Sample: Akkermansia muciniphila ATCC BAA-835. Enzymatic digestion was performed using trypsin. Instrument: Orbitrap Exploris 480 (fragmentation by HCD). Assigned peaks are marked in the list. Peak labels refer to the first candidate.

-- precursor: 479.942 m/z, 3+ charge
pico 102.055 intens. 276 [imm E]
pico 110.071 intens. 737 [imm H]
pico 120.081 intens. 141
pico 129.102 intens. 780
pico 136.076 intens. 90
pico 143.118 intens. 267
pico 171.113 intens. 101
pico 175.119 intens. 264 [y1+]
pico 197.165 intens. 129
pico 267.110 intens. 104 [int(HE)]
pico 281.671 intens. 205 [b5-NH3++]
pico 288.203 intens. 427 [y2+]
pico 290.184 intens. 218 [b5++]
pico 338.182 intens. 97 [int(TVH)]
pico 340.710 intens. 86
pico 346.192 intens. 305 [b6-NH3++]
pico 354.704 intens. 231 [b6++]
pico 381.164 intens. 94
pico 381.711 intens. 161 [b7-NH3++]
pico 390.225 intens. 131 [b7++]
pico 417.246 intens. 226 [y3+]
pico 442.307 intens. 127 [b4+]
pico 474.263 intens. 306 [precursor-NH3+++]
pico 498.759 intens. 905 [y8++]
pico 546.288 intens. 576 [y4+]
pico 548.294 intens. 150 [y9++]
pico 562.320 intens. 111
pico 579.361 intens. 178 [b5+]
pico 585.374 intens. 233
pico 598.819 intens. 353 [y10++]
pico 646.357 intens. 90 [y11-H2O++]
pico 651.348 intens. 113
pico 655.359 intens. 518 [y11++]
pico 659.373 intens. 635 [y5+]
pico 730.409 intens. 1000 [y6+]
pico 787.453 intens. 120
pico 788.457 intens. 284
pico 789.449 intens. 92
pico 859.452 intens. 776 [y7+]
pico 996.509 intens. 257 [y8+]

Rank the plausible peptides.
KLTVHEALEELR (almost certain, 99%)

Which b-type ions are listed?
b4, b5, b6 and b7.

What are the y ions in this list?
y1, y2, y3, y4, y5, y6, y7, y8, y9, y10 and y11.